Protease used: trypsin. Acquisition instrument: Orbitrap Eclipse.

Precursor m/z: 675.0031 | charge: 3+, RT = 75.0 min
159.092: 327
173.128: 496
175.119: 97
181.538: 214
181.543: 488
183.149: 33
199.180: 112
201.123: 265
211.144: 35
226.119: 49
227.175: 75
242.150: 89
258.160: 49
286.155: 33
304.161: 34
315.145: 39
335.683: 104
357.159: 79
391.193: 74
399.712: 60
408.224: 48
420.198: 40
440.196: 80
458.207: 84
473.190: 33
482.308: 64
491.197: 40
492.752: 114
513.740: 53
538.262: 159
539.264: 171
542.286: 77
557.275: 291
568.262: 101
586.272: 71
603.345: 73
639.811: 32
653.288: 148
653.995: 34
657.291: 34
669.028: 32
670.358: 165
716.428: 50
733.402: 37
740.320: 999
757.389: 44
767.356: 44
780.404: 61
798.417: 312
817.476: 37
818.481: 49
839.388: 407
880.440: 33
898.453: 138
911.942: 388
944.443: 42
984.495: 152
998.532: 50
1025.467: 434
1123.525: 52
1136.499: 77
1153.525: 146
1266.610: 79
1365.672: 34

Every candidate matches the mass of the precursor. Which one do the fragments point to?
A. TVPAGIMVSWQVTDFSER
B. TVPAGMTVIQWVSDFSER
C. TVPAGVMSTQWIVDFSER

Answer: B
b and y ion matches: 8 for A, 17 for B and 7 for C.

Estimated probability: 99%
Peak annotations: y1 = 175.119, y2 = 304.161, y3 = 391.193, y4 = 538.262, y5 = 653.288, y6 = 740.320, y7 = 839.388, y7 2+ = 420.198, y8 = 1025.467, y9 = 1153.525, y10 = 1266.610, y11 = 1365.672, y16 2+ = 911.942, b2 = 201.123, b6 = 557.275, b8 = 757.389, b10 = 998.532, y9-NH3 = 1136.499, y9-H2O 2+ = 568.262, b5-H2O = 408.224, b6-H2O = 539.264, a2 = 173.128, int. PAG = 226.119, int. IQ = 242.150, int. WV-CO = 258.160, int. WV = 286.155, int. QW = 315.145, int. PAGM = 357.159, int. PAGMT = 458.207, Imm-W = 159.092